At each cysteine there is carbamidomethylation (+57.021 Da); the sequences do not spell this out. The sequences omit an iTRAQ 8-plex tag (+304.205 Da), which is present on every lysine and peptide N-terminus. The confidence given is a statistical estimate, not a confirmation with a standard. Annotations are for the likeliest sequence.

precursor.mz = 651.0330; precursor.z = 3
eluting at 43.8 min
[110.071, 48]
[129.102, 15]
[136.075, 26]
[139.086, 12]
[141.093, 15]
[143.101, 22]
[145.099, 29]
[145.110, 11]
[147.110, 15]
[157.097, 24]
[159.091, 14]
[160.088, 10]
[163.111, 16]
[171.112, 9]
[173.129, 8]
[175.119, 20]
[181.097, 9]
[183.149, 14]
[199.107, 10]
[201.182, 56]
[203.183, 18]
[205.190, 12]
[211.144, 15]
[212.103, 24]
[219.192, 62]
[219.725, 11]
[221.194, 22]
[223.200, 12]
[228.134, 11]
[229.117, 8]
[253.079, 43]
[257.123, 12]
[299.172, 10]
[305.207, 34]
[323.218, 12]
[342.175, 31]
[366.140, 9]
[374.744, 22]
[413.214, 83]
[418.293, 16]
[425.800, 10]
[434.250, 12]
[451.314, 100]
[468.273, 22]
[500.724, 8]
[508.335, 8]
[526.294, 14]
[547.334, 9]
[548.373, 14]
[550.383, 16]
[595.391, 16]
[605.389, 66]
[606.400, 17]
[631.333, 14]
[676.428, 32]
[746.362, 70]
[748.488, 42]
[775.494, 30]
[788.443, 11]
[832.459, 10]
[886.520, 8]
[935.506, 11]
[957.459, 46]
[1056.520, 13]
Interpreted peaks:
136.075 → immonium Y
374.744 → y4++
451.314 → y1
468.273 → b1
550.383 → y2
631.333 → b2
746.362 → b3
748.488 → y4
957.459 → b5
1056.520 → b6
Leading candidate: YYDPNVFPTVK
Probability correct: 0.99
Modified residues: only the fixed ones; Backbone bonds with an ion: 8 of 10; Source protein: Coatomer subunit zeta (C7M84_009459, A0A423T6N4); Location: 29-39; Measured neutral mass: 1950.077 Da; Residues whose order the peaks leave open: P4-N5, P8-T9

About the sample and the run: The specimen is from Penaeus vannamei. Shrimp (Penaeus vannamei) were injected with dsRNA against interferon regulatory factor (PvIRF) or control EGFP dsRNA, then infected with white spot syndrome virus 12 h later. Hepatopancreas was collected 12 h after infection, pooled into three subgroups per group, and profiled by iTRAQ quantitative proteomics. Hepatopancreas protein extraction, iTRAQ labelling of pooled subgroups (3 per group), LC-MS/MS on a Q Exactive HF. The digesting enzyme was trypsin. Data were collected on Q Exactive HF.